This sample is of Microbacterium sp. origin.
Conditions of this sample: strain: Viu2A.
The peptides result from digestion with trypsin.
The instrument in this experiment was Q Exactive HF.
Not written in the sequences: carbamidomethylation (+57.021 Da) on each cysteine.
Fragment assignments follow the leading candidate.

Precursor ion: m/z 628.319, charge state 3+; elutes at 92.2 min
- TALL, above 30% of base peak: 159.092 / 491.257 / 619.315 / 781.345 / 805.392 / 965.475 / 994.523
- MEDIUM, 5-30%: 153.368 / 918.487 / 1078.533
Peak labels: 491.257 is y5, 619.315 is y6, 805.392 is y7, 918.487 is y8, 781.345 is b8, 965.475 is b10, 159.092 is imm W
Candidates:
#1 AHGSLDEALALWQTGSAR (high, 90%)
Modified residues: none; Elemental formula: C81H127N25O27; Measured neutral mass: 1881.935 Da